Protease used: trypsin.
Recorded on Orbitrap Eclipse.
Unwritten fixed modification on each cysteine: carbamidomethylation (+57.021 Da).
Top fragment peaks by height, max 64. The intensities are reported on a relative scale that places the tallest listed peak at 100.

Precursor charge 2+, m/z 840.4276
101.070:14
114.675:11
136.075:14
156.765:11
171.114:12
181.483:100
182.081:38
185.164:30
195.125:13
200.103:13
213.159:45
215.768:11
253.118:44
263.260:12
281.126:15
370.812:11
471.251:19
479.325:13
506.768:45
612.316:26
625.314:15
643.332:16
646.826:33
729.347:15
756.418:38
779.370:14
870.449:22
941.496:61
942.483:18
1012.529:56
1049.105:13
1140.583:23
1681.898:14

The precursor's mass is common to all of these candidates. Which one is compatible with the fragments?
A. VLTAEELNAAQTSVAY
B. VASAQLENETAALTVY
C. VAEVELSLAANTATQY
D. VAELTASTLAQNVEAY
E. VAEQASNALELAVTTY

A

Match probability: 0.99
Labelled peaks: 101.070 imm. Q, 136.075 imm. Y, 171.114 internal-VA, 182.081 y1, 185.164 a2, 200.103 internal-AQ, 213.159 b2, 253.118 y2, 625.314 b6-H2O, 643.332 b6, 756.418 b7, 870.449 b8, 941.496 b9, 1012.529 b10, 1140.583 b11